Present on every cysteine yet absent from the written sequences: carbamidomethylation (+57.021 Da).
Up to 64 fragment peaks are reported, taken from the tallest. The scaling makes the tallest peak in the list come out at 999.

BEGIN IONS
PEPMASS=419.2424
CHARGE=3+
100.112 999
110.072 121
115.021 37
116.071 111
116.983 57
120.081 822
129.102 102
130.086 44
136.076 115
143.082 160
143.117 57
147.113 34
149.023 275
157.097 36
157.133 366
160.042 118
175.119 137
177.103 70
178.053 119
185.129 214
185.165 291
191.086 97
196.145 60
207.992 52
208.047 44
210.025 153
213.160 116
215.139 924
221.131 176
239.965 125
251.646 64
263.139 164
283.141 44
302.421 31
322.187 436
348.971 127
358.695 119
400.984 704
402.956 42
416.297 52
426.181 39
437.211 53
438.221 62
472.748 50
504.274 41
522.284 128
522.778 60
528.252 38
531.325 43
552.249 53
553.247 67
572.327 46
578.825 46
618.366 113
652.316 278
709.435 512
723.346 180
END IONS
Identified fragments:
a2+: 185.165
y1+: 175.119
y9++: 522.284
y6++: 358.695
b2+: 213.160
y4++: 251.646
y8++: 472.748
y10++: 578.825
First choice: VLVLDVDNRGR (90%)
Modifications: none
Chemical formula: C53H94N18O17
Calculated monoisotopic mass: 1254.7044 Da
Error: +0.7 ppm
Cleavages seen: 6 of 10
Neutral mass: 1254.705 Da

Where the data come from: The digestion used trypsin. Source instrument: Orbitrap Fusion. Processing: isotope clusters collapsed and converted to charge 1; other peaks left as measured.